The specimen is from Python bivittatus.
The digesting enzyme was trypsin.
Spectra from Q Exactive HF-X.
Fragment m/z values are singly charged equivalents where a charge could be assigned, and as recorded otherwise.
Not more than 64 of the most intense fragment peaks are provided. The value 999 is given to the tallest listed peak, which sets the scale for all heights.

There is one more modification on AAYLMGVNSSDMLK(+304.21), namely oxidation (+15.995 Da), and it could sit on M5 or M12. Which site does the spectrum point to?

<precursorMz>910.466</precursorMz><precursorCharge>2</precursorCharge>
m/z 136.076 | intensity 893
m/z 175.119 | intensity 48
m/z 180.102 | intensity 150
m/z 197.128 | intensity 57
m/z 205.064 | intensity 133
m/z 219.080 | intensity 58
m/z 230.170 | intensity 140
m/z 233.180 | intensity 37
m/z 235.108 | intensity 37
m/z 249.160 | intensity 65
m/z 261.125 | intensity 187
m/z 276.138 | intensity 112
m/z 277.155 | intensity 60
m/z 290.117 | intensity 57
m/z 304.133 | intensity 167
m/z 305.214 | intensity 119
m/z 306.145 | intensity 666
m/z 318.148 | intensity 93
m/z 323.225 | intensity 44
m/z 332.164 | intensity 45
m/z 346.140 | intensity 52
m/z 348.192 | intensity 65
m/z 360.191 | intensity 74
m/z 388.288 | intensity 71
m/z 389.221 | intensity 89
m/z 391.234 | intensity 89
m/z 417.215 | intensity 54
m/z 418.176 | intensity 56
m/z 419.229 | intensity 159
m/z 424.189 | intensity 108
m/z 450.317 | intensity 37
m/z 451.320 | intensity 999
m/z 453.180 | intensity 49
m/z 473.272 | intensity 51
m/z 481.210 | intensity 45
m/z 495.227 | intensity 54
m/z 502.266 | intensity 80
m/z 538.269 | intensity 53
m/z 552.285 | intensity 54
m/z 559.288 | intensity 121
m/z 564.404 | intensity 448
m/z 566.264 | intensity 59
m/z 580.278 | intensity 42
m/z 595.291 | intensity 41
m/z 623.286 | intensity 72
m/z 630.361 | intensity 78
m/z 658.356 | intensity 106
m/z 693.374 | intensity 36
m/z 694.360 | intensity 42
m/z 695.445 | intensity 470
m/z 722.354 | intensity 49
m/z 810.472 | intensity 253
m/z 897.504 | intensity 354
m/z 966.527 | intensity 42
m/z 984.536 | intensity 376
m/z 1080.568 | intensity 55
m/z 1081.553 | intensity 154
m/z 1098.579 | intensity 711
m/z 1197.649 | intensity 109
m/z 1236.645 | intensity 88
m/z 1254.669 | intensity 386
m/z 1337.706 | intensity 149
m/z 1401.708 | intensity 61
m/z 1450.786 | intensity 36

Ion evidence (y3 at 695.445, y7 at 1098.579 and y9 at 1254.669) fits M5, not M12. The site is M5, that is, AAYLM(+15.99)GVNSSDMLK(+304.21).

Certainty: 0.99
Labelled peaks: 136.08 Imm-Y, 205.06 int(M(+15.99)G), 235.11 int(AY), 249.16 int(YL-CO), 261.13 int(LM(+15.99)), 277.16 int(YL), 304.13 int(M(+15.99)GV), 305.21 tag ion, 306.15 b3, 318.15 int(LM(+15.99)G), 348.19 int(AYL), 391.23 a4, 417.22 int(LM(+15.99)GV), 418.18 int(M(+15.99)GVN), 419.23 b4, 424.19 int(YLM(+15.99)), 451.32 y1, 481.21 int(YLM(+15.99)G), 495.23 int(AYLM(+15.99)), 502.27 b5-CH4SO, 538.27 a5, 559.29 b6-CH4SO, 564.40 y2, 566.26 b5, 595.29 a6, 623.29 b6, 658.36 b7-CH4SO, 694.36 a7, 695.45 y3, 722.35 b7, 810.47 y4, 897.50 y5, 966.53 y6-H2O, 984.54 y6, 1080.57 y7-H2O, 1081.55 y7-NH3, 1098.58 y7, 1197.65 y8, 1254.67 y9, 1337.71 y10-CH4SO, 1401.71 y10, 1450.79 y11-CH4SO